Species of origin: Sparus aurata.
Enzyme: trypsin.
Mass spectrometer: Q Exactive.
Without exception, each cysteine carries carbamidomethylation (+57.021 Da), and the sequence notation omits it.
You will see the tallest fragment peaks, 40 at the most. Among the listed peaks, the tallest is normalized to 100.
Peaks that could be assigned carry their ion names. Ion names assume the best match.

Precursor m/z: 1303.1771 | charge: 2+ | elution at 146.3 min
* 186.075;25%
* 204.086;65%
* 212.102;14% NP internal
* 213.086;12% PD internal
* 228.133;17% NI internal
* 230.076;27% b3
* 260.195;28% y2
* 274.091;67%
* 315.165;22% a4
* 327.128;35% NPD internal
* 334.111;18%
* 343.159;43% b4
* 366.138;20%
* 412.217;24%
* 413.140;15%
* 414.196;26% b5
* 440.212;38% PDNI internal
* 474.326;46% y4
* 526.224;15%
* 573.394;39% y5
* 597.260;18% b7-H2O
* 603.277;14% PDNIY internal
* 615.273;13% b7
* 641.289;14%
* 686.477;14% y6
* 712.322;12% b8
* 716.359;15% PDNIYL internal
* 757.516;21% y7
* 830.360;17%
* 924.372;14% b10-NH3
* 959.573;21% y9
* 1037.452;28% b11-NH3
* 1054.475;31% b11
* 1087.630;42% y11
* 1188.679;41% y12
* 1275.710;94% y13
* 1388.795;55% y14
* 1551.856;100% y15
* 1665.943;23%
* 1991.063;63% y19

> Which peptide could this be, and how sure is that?
- DGGIASNPDNIYLSTGASDAIVTILK: 99%

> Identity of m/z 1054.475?
You are looking at b11 at m/z 1054.475, which corresponds to the first 11 residues (DGGIASNPDNI), charge 1+.

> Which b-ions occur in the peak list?
b3, b4, b5, b7, b8 and b11.